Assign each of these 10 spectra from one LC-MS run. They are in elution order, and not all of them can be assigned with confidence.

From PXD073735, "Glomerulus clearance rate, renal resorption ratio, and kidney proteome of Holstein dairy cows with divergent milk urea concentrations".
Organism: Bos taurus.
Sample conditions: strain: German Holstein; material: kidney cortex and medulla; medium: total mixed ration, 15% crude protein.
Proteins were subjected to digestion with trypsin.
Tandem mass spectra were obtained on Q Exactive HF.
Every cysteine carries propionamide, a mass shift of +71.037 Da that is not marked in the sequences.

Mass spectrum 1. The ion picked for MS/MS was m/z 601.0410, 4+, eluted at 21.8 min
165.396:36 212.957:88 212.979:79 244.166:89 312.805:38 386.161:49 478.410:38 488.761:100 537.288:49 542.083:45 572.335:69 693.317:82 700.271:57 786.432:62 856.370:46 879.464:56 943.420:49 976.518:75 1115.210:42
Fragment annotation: 244.17 is y2 | 879.46 is y9 | 976.52 is y10 | 488.76 is y10++ | 537.29 is y11++ | 693.32 is b6 | 856.37 is b7 | 943.42 is b8
Proposed sequence: KNEGTYYSPSGSGPPPSGSHVAPK
Probability: 0.90
Lower-ranked matches: none in contention
Precursor mass error: +0.1 ppm

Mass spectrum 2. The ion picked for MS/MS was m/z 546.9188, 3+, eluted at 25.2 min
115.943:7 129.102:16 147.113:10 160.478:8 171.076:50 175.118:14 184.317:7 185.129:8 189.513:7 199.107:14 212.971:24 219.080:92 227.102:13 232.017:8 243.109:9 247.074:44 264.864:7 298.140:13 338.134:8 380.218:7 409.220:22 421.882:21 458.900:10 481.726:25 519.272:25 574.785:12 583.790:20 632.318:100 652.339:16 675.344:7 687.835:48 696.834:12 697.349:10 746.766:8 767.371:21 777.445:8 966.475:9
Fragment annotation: 175.12 is y1 | 409.22 is y3 | 652.34 is y5 | 767.37 is y6 | 519.27 is y9++ | 583.79 is y10++ | 632.32 is y11++ | 421.88 is y11+++ | 696.83 is y12++ | 247.07 is b2 | 574.79 is y10-H2O++ | 687.84 is y12-H2O++ | 219.08 is a2 | 199.11 is internal-EP-CO | 227.10 is internal-EP | 298.14 is internal-PEA
Proposed sequence: DMEPEAAKDKDSFR
Probability: 0.99
Lower-ranked matches: none in contention
Precursor mass error: -0.6 ppm

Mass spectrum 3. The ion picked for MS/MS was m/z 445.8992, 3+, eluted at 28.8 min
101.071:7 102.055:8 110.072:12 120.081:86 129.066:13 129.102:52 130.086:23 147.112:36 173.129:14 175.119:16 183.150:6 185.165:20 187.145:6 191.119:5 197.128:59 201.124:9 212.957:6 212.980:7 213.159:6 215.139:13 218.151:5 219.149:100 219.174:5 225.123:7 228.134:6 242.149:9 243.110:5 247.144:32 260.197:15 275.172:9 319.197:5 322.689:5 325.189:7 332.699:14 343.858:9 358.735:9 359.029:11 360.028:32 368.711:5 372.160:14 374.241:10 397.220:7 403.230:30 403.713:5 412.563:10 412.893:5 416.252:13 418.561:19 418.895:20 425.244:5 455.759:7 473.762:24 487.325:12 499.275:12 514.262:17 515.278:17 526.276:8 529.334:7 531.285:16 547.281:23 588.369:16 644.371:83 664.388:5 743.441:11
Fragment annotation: 147.11 is y1 | 260.20 is y2 | 374.24 is y3 | 487.33 is y4 | 588.37 is y5 | 358.74 is y6++ | 416.25 is y7++ | 473.76 is y8++ | 547.28 is y9++ | 129.10 is y1-H2O | 130.09 is y1-NH3 | 515.28 is y9-CH4SO++ | 225.12 is b2-H2O | 372.16 is b3-H2O | 102.06 is a1 | 215.14 is a2
Proposed sequence: EIM(ox)DDKTLNIK
Probability: 0.99
Lower-ranked matches: none in contention
Precursor mass error: +0.5 ppm
Likely co-fragmented peptide: FVIQGAGAK (2+, m/z 445.76): 218.15 is y2 | 247.14 is b2 | 275.17 is y3 | 403.23 is y5 | 531.29 is y6 | 644.37 is y7 | 743.44 is y8

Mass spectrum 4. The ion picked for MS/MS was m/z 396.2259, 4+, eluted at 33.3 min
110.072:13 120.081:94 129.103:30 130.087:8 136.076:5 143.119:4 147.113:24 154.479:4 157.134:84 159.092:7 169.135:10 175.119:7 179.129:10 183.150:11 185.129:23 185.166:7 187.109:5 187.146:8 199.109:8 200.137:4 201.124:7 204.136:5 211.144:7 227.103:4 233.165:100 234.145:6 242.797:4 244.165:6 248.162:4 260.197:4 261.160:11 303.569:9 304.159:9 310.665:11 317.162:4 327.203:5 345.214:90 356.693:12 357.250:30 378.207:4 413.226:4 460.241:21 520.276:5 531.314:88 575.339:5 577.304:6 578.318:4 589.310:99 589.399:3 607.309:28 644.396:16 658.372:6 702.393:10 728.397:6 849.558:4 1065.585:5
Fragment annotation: 147.11 is y1 | 260.20 is y2 | 357.25 is y3 | 179.13 is y3++ | 658.37 is y6 | 129.10 is b2++ | 728.40 is b6 | 413.23 is b7++ | 520.28 is b9++ | 130.09 is y1-NH3
Proposed sequence: KKDLDQPVDSVPLK
Probability: 0.90
Lower-ranked matches: none in contention
Precursor mass error: -1.8 ppm

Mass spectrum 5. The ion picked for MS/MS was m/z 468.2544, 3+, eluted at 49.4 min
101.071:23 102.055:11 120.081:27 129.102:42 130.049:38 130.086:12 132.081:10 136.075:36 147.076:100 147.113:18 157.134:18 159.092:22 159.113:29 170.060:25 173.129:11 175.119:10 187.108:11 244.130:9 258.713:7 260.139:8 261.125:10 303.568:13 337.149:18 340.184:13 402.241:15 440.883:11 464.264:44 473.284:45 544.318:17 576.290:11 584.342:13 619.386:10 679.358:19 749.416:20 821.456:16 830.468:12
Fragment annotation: 175.12 is y1 | 402.24 is y4 | 473.28 is y5 | 544.32 is y6 | 244.13 is b3 | 584.34 is b6 | 101.07 is immonium Q
Proposed sequence: SGVQVLM(ox)QAAGLGR
Probability: 0.90
Lower-ranked matches: none in contention
Precursor mass error: +1.1 ppm

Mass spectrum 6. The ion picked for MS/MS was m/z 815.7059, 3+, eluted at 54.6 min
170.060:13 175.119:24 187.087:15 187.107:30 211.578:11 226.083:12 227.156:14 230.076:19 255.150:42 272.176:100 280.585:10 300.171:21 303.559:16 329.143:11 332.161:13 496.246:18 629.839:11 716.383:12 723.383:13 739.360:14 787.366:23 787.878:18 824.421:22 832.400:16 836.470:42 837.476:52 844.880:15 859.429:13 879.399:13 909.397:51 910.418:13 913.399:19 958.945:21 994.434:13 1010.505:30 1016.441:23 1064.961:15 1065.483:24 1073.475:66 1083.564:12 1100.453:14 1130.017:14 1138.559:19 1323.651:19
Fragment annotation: 723.38 is y5 | 824.42 is y6 | 1010.51 is y7 | 1138.56 is y8 | 1323.65 is y10 | 787.37 is y12++ | 844.88 is y13++ | 909.40 is y14++ | 958.95 is y15++ | 1016.44 is y16++ | 1073.48 is y17++ | 1130.02 is y18++ | 300.17 is b2 | 1064.96 is y17-NH3++ | 272.18 is a2 | 230.08 is internal-ND | 329.14 is internal-NDV
Proposed sequence: WINDVEDSYGQQWTYEQRK
Probability: 0.99
Lower-ranked matches: none in contention
Precursor mass error: -3.0 ppm

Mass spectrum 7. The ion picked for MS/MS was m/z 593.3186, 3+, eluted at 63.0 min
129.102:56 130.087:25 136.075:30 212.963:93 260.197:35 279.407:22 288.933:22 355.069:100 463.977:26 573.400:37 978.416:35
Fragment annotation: 260.20 is y2 | 573.40 is y5 | 978.42 is b8 | 129.10 is y1-H2O | 130.09 is y1-NH3
Proposed sequence: KPTFMDEEVQSILIK
Probability: 0.60
Lower-ranked matches: none in contention

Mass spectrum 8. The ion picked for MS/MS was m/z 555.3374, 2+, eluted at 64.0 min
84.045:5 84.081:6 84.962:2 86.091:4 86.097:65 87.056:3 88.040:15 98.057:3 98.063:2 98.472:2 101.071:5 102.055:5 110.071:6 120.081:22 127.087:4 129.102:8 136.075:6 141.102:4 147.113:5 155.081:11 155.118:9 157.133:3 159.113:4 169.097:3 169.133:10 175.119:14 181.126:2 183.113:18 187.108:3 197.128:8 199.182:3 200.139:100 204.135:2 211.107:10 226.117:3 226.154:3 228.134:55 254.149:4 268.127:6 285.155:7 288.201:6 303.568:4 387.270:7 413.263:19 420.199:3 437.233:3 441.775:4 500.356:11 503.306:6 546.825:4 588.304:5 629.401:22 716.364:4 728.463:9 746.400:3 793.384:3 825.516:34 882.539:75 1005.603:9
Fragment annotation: 175.12 is y1 | 288.20 is y2 | 387.27 is y3 | 500.36 is y4 | 629.40 is y5 | 728.46 is y6 | 825.52 is y7 | 413.26 is y7++ | 882.54 is y8 | 441.78 is y8++ | 228.13 is b2 | 285.16 is b3 | 211.11 is b2-NH3 | 268.13 is b3-NH3 | 87.06 is a1 | 200.14 is a2 | 546.83 is parent-NH3++ | 127.09 is internal-GP-CO | 155.08 is internal-GP | 169.13 is internal-PV-CO | 197.13 is internal-PV | 254.15 is internal-GPV | 84.05 is immonium E-H2O | 86.10 is immonium L/I | 102.06 is immonium E
Proposed sequence: NLGPVELVLR
Probability: 0.99
Lower-ranked matches: none in contention
Precursor mass error: -0.2 ppm

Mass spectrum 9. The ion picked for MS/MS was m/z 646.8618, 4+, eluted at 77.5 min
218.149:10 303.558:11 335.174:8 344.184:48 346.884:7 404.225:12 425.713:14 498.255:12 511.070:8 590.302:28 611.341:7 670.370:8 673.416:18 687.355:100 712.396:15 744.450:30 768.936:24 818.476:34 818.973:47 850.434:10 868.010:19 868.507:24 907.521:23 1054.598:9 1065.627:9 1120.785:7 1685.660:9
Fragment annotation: 404.23 is y3 | 590.30 is y4 | 687.36 is y5 | 344.18 is y5++ | 850.43 is y6 | 425.71 is y6++ | 670.37 is b6 | 712.40 is b14++ | 768.94 is b15++ | 818.48 is b16++ | 868.01 is b17++ | 335.17 is y5-H2O++ | 818.97 is b16++ isotope | 868.51 is b17++ isotope
Proposed sequence: VKVDEVGGEALGRLLVVYPWTQR
Probability: 0.90
Lower-ranked matches: none in contention
Precursor mass error: +0.3 ppm

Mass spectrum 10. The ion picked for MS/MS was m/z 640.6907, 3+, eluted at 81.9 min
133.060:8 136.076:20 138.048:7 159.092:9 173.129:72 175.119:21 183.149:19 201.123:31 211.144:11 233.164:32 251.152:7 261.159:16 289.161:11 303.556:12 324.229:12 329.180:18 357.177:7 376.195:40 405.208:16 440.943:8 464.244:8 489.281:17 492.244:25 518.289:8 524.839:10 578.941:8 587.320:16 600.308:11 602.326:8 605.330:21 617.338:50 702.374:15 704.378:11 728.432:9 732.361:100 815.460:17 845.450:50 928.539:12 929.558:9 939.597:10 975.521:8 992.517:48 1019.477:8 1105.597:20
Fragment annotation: 175.12 is y1 | 289.16 is y2 | 376.20 is y3 | 489.28 is y4 | 617.34 is y5 | 732.36 is y6 | 845.45 is y7 | 992.52 is y8 | 1105.60 is y9 | 201.12 is b2 | 329.18 is b3 | 492.24 is b4 | 605.33 is b5 | 702.37 is b6 | 815.46 is b7 | 928.54 is b8 | 600.31 is y5-NH3 | 587.32 is b5-H2O | 173.13 is a2 | 183.15 is internal-LP-CO | 211.14 is internal-LP | 233.16 is internal-LF-CO | 261.16 is internal-LF | 324.23 is internal-LPI | 357.18 is internal-IDQ | 136.08 is immonium Y
Proposed sequence: TVQYLPILFIDQLSNR
Probability: 0.99
Lower-ranked matches: none in contention
Precursor mass error: -0.7 ppm